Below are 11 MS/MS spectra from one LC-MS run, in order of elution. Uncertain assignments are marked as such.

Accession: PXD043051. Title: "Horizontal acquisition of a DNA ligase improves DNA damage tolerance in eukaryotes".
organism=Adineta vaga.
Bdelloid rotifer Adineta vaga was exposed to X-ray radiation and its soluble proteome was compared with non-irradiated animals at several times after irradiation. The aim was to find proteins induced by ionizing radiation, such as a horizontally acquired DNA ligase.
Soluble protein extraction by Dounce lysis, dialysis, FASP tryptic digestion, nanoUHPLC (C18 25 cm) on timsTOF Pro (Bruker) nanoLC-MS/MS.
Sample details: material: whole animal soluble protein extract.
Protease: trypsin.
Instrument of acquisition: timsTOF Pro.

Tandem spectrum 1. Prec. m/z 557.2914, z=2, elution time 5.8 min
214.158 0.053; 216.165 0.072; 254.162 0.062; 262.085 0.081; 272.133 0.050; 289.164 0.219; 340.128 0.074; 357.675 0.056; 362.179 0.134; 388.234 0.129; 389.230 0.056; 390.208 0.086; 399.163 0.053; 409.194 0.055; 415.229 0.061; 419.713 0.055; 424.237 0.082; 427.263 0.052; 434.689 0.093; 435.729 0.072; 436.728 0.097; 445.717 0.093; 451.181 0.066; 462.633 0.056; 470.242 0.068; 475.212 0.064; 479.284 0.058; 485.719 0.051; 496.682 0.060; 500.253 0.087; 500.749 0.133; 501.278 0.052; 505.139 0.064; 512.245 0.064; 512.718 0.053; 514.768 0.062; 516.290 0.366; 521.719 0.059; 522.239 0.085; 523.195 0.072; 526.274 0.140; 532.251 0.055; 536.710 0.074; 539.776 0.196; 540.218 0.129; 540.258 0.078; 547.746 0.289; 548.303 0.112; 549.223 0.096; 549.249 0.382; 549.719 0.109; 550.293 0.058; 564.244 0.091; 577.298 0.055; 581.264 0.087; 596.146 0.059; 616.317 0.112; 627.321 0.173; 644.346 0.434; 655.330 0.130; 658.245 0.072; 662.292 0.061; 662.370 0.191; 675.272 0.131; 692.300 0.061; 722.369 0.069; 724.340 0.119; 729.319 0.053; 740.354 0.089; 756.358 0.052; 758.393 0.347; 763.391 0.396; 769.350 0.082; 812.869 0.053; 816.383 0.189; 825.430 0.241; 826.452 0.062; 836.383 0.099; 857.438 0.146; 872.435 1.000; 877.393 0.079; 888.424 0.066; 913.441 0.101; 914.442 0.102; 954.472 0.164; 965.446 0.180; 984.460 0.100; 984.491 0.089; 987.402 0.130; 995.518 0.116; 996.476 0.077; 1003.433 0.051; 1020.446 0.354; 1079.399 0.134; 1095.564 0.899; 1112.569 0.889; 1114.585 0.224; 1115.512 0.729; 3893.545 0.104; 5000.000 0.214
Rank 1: QLNNQQVGGR (confidence 0.95)
Molecular formula: C44H76N18O16 | Share of listed intensity explained: 23% | Bond coverage: 6 of 9
Ion assignments:
  289.164 y3 +GGR
  388.234 y4 +V
  516.290 y5 +Q
  644.346 y6 +Q
  758.393 y7 +N
  872.435 y8 +N
  436.728 y8(2+)
  470.242 b4
  825.430 b7 +QQV
  272.133 y3-17
  627.321 y6-17
  581.264 b5-17
  214.158 a2

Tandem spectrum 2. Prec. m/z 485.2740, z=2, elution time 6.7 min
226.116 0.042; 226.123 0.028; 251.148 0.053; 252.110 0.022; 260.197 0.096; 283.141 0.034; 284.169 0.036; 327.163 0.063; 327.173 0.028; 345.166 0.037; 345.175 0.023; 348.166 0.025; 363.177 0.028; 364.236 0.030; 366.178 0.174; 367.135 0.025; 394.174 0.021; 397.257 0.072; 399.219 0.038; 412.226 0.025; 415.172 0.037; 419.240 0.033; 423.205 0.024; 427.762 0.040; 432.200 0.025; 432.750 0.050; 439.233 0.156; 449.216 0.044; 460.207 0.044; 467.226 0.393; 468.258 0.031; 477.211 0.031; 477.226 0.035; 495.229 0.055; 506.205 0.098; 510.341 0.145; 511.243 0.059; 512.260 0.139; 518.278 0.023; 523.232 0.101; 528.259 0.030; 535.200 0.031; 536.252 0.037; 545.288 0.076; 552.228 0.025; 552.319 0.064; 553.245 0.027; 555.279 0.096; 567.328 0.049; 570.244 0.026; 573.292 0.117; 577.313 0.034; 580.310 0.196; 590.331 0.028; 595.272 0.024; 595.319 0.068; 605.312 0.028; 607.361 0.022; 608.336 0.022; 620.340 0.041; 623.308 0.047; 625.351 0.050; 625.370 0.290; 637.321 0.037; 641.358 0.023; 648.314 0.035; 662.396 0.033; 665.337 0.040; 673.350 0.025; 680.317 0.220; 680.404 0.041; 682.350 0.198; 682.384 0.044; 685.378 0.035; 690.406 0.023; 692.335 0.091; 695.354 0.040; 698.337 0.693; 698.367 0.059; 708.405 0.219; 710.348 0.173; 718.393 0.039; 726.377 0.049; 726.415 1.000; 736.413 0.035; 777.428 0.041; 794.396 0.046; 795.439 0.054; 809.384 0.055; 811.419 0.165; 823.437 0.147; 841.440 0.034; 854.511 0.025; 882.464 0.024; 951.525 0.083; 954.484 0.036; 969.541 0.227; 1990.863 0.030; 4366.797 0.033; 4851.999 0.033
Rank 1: DKTDLHIK (confidence 0.99)
Molecular formula: C42H72N12O14 | Share of listed intensity explained: 48% | Bond coverage: 7 of 7
Ion assignments:
  260.197 y2 +IK
  397.257 y3 +H
  510.341 y4 +L
  625.370 y5 +D
  726.415 y6 +T
  854.511 y7 +K
  427.762 y7(2+)
  345.175 b3 +DKT
  460.207 b4 +D
  573.292 b5 +L
  710.348 b6 +H
  823.437 b7 +I
  412.226 b7(2+)
  607.361 y5-18
  608.336 y5-17
  708.405 y6-18
  419.240 y7-17(2+)
  226.116 b2-18
  327.163 b3-18
  555.279 b5-18
  692.335 b6-18
  682.350 a6
  795.439 a7
  969.541 precursor
  364.236 internal LHI
  366.178 internal DLH
  467.226 internal TDLH

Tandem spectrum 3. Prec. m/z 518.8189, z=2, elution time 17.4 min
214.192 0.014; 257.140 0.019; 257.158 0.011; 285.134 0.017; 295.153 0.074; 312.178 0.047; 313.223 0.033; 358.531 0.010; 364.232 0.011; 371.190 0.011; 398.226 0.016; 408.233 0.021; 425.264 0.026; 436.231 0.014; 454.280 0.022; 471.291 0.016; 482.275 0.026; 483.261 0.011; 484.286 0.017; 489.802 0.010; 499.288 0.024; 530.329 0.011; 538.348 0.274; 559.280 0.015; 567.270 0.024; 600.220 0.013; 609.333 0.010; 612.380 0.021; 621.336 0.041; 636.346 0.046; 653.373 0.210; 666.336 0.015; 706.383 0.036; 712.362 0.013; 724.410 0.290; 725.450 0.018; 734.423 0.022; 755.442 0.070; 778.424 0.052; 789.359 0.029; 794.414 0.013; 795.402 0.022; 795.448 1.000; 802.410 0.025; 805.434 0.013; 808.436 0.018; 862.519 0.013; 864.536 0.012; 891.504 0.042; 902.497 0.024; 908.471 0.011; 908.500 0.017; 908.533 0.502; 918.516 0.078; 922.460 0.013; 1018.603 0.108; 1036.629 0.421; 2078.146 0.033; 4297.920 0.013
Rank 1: KLAGELIHR (confidence 0.55) / KLGAELIHR (confidence 0.20) / other (confidence 0.25)
Ion assignments for the leading candidate:
  312.178 y2 +HR
  425.264 y3 +I
  538.348 y4 +L
  724.410 y6 +GE
  795.448 y7 +A
  398.226 y7(2+)
  908.533 y8 +L
  313.223 b3 +KLA
  499.288 b5 +GE
  612.380 b6 +L
  725.450 b7 +I
  862.519 b8 +H
  295.153 y2-17
  408.233 y3-17
  778.424 y7-17
  891.504 y8-17
  214.192 a2
  471.291 a5
  1036.629 precursor
  364.232 internal LIH
  371.190 internal LAGE

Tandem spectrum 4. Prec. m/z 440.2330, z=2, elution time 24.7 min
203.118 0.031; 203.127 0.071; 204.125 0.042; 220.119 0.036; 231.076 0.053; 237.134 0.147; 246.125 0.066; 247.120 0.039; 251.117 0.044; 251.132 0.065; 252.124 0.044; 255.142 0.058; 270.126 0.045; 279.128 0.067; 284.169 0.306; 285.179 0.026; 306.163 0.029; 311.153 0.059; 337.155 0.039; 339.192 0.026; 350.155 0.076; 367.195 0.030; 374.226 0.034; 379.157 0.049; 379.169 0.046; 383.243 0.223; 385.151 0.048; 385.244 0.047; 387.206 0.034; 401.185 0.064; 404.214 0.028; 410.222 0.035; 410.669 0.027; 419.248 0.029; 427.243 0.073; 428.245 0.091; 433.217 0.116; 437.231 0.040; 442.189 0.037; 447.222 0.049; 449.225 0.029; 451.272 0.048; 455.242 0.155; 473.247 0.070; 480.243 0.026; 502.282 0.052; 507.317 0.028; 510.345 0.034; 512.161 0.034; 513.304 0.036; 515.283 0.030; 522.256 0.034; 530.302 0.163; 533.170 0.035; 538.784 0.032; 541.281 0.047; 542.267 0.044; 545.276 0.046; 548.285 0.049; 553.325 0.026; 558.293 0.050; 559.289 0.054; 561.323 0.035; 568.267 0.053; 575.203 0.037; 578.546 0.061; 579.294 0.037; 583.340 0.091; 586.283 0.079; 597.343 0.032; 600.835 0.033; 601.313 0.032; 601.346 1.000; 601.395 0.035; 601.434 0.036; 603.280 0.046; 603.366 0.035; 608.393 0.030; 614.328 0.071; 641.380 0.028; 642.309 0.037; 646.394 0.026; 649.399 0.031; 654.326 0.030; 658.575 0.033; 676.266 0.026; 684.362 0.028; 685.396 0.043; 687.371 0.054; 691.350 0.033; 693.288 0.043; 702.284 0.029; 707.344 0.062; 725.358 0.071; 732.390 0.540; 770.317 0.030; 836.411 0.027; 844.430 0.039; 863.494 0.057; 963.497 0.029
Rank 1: FMAFVHK (confidence 0.85) / other (confidence 0.15)
Molecular formula: C43H62N10O8S | Share of listed intensity explained: 38% | Bond coverage: 5 of 6
Ion assignments:
  284.169 y2 +HK
  383.243 y3 +V
  530.302 y4 +F
  601.346 y5 +A
  732.390 y6 +M
  350.155 b3 +FMA
  251.117 a2
  449.225 internal MAFV
  455.242 internal AFVH

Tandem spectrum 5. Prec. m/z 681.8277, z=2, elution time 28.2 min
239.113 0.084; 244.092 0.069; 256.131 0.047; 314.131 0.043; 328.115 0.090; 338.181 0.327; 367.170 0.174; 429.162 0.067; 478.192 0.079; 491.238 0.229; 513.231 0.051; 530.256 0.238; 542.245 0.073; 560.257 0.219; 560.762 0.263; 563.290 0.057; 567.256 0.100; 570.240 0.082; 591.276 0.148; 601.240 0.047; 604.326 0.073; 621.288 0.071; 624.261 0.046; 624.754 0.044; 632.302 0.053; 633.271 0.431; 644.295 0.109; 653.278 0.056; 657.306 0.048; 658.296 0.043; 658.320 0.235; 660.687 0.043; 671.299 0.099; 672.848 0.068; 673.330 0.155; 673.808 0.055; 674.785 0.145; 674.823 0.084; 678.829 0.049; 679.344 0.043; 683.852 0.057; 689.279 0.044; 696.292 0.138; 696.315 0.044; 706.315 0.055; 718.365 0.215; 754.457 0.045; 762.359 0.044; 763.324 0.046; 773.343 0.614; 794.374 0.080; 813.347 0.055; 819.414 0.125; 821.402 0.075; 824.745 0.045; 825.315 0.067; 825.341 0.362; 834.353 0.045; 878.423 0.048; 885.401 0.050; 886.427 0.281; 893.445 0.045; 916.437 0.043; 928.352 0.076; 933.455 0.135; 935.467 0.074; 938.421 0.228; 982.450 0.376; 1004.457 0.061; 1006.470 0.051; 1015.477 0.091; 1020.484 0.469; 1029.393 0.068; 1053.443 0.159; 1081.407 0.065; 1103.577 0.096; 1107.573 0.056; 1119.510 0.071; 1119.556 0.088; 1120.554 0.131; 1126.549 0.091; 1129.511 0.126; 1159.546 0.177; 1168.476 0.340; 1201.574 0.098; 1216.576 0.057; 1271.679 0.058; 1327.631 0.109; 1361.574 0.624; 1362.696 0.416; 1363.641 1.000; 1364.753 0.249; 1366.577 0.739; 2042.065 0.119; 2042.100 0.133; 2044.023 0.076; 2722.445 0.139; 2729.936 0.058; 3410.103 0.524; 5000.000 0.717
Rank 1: DQVSNTNIGQMR (confidence 0.90)
Molecular formula: C53H91N19O21S | Share of listed intensity explained: 10% | Bond coverage: 7 of 11
Ion assignments:
  491.238 y4
  604.326 y5 +I
  718.365 y6 +N
  819.414 y7 +T
  933.455 y8 +N
  1020.484 y9 +S
  1119.556 y10 +V
  244.092 b2 +DQ
  916.437 y8-17

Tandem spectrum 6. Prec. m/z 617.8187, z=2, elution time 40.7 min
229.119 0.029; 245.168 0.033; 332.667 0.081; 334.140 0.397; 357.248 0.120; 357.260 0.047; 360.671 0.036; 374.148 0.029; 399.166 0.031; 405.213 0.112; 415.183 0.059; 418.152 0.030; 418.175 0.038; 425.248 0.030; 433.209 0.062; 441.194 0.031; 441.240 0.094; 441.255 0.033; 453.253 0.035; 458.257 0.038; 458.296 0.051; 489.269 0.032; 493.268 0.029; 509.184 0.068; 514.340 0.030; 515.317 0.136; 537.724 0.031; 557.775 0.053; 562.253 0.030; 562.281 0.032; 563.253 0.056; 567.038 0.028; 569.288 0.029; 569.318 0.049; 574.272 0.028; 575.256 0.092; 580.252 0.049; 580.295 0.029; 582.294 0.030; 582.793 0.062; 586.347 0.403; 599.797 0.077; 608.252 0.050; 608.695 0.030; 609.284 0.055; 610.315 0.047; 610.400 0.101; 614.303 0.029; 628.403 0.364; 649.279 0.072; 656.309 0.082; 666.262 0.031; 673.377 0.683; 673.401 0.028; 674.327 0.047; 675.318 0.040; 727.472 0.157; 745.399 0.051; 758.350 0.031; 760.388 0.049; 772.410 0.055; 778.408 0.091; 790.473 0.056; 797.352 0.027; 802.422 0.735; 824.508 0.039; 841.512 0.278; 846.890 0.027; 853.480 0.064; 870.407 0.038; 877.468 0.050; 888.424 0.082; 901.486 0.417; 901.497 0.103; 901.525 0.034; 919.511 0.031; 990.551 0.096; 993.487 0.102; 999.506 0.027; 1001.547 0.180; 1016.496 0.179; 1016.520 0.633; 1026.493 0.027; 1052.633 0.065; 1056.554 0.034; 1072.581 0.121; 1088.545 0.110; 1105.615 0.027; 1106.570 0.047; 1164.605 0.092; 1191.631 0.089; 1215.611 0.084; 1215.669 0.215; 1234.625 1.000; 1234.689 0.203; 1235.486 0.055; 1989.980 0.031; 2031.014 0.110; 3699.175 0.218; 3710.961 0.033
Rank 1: AFDVESPWRK (confidence 0.95)
Molecular formula: C57H83N15O16 | Share of listed intensity explained: 44% | Bond coverage: 6 of 9
Ion assignments:
  586.347 y4
  673.377 y5 +S
  802.422 y6 +E
  901.486 y7 +V
  1016.520 y8 +D
  582.294 y9(2+) +F
  334.140 b3 +AFD
  433.209 b4 +V
  562.253 b5 +E
  649.279 b6 +S
  569.318 y4-17
  999.506 y8-17
  405.213 a4
  1234.625 precursor
Likely interfering peptide: YAC[Carbamidomethyl]NVLGTPIK (2+), giving y3 357.248, y4 458.296, b4 509.184, y5 515.317, b5 608.252, y6 628.403, y7 727.472, y8 841.512, y9 1001.547, y10 1072.581

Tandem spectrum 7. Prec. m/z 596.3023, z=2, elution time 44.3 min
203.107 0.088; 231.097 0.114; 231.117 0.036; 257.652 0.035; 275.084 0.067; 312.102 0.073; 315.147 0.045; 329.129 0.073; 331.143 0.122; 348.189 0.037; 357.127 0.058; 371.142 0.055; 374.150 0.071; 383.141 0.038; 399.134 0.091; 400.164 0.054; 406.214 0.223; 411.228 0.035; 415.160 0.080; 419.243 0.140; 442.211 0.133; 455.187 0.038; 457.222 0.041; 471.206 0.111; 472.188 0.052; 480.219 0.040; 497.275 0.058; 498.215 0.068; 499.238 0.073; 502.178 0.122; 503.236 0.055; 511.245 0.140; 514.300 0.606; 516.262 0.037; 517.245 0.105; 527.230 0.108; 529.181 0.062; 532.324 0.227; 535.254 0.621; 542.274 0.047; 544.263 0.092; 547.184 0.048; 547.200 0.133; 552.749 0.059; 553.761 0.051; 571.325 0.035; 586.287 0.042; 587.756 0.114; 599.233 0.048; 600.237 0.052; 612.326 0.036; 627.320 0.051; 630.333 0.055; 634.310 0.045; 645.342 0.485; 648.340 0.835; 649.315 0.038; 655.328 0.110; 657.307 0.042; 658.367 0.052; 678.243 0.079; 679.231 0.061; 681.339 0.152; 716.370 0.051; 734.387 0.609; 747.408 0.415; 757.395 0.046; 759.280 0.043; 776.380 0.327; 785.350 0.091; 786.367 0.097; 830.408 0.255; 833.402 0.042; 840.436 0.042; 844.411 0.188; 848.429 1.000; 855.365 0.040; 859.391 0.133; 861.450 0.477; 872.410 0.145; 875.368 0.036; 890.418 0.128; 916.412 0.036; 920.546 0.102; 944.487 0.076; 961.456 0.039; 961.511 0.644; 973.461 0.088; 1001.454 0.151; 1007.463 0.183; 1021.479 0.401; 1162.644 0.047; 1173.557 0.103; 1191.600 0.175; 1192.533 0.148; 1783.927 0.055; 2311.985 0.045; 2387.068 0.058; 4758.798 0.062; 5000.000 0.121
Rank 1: GLC[Carbamidomethyl]NVIEC[Carbamidomethyl]VK (confidence 0.98)
Molecular formula: C49H86N14O16S2 | Share of listed intensity explained: 28% | Bond coverage: 6 of 9
Ion assignments:
  406.214 y3 +C[Carbamidomethyl]VK
  535.254 y4 +E
  648.340 y5 +I
  747.408 y6 +V
  861.450 y7 +N
  1021.479 y8 +C[Carbamidomethyl]
  511.245 y8(2+)
  331.143 b3 +GLC[Carbamidomethyl]
  544.263 b5 +NV
  517.245 y4-18
  630.333 y5-18
  844.411 y7-17
  527.230 b5-17
  516.262 a5
  374.150 internal C[Carbamidomethyl]NV

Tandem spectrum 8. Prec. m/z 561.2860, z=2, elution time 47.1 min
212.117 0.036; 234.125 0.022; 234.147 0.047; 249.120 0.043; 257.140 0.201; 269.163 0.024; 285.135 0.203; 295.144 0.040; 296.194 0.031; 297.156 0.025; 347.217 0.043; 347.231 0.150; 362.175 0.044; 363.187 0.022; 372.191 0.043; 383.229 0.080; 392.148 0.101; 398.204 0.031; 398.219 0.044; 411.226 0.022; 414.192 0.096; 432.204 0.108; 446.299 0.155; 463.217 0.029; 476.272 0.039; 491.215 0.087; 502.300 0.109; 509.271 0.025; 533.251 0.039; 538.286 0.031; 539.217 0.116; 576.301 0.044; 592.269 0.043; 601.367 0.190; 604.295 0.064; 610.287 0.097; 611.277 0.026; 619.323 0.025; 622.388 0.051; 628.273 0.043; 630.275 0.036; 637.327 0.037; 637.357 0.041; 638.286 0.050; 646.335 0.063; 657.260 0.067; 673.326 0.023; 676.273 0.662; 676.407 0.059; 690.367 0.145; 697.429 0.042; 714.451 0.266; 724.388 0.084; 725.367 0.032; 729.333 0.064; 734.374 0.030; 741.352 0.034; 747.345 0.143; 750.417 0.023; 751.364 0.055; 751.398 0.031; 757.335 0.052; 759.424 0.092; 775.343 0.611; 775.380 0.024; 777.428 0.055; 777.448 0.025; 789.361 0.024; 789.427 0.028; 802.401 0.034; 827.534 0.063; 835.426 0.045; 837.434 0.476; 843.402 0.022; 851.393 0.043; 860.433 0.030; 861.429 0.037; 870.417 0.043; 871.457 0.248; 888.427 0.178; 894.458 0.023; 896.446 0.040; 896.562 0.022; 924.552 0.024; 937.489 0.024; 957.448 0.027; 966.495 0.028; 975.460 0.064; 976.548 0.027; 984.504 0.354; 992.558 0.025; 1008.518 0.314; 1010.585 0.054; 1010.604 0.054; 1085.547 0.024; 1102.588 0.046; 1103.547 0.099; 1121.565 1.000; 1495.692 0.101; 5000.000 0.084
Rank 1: HFFEDVLSK (confidence 0.95)
Molecular formula: C53H76N12O15 | Share of listed intensity explained: 55% | Bond coverage: 7 of 8
Ion assignments:
  234.147 y2 +SK
  347.231 y3 +L
  446.299 y4 +V
  690.367 y6 +ED
  837.434 y7 +F
  984.504 y8 +F
  285.135 b2 +HF
  432.204 b3 +F
  676.273 b5 +ED
  775.343 b6 +V
  888.427 b7 +L
  975.460 b8 +S
  966.495 y8-18
  414.192 b3-18
  757.335 b6-18
  870.417 b7-18
  957.448 b8-18
  257.140 a2
  747.345 a6
  860.433 a7
  1121.565 precursor
  392.148 internal FED
  491.215 internal FEDV
  539.217 internal FFED
Likely interfering peptide: LHFTFLESK (2+), giving y3 363.187, b3 398.219, y4 476.272, b5 646.335, y6 724.388, b6 759.424, y7 871.457, y8 1008.518

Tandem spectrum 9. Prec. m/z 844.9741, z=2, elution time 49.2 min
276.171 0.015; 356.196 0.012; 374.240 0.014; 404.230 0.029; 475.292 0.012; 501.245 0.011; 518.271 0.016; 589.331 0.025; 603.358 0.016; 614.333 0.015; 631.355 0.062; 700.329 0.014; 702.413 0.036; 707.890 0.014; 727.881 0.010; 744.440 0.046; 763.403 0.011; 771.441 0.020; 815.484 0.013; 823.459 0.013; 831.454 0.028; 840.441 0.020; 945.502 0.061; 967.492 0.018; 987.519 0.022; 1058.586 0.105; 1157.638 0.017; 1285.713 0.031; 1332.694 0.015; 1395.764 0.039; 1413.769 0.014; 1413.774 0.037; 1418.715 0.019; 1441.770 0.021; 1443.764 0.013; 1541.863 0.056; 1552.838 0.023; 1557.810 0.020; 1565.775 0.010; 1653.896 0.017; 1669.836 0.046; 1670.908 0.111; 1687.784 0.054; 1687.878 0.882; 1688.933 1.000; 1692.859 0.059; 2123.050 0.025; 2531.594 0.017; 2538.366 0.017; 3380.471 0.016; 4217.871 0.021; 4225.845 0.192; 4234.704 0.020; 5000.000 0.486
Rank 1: FKQNILNELNTAGVK (confidence 0.98)
Molecular formula: C75H125N21O23 | Share of listed intensity explained: 43% | Bond coverage: 12 of 14
Ion assignments:
  374.240 y4
  475.292 y5 +T
  589.331 y6 +N
  702.413 y7 +L
  831.454 y8 +E
  945.502 y9 +N
  1058.586 y10 +L
  1285.713 y12 +NI
  1413.769 y13 +Q
  1541.863 y14 +K
  771.441 y14(2+)
  276.171 b2 +FK
  404.230 b3 +Q
  518.271 b4 +N
  631.355 b5 +I
  744.440 b6 +L
  987.519 b8 +NE
  1443.764 b13
  1395.764 y13-18
  501.245 b4-17
  614.333 b5-17
  763.403 b14-17(2+)
  603.358 a5
  1688.933 precursor

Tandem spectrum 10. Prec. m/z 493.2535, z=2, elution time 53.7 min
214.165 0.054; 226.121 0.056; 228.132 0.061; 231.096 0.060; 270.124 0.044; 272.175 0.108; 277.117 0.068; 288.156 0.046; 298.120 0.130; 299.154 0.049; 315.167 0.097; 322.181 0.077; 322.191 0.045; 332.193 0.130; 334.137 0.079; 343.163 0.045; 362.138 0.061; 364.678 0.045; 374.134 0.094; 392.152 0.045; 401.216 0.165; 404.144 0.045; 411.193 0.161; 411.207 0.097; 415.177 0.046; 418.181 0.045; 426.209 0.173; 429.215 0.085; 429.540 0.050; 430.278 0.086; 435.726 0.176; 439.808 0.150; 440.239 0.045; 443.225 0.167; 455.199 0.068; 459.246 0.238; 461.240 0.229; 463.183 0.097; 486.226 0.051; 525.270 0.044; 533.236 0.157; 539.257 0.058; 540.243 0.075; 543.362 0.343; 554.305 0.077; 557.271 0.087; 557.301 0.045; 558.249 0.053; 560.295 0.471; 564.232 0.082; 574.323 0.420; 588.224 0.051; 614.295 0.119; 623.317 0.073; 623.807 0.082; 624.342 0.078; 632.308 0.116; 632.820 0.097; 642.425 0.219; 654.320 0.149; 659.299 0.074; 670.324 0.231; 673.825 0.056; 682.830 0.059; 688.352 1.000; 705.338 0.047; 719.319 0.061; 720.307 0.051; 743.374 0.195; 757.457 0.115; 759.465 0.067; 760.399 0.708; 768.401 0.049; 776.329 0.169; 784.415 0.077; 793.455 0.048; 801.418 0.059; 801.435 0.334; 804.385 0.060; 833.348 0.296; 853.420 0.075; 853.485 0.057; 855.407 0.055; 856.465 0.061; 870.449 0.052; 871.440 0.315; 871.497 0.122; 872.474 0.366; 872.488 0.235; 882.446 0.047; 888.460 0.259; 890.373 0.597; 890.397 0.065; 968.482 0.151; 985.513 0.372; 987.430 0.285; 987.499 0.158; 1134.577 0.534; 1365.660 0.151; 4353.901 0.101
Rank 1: INDTNIAQP (confidence 0.75) / other (confidence 0.25)
Ion assignments:
  315.167 y3 +AQP
  228.132 b2 +IN
  343.163 b3 +D
  558.249 b5 +TN
  870.449 b8 +IAQ
  226.121 y2-18
  525.270 y5-17
  540.243 b5-18
  654.320 b6-17
  853.420 b8-17

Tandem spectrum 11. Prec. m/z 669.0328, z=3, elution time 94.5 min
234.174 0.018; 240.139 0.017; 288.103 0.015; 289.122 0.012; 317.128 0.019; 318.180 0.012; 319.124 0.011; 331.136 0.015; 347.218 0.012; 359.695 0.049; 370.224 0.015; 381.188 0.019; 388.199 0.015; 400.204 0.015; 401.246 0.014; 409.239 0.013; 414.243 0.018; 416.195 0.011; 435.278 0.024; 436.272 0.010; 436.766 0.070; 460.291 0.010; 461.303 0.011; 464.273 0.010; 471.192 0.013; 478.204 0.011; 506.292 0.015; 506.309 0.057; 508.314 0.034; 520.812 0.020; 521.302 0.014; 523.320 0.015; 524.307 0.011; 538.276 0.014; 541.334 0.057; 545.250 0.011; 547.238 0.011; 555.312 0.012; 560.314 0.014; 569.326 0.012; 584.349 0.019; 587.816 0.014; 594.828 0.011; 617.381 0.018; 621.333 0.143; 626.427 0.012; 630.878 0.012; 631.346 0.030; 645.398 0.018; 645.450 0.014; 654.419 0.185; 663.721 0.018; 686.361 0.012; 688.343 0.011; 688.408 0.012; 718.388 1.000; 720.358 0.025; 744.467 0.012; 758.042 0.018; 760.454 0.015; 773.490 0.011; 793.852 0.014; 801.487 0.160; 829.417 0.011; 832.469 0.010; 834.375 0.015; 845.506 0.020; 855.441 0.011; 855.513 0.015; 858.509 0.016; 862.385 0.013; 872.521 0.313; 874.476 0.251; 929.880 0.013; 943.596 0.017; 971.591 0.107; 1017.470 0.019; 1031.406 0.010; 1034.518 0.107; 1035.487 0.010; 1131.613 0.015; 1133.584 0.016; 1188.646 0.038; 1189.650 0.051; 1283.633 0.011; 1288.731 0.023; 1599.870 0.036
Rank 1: no reliable match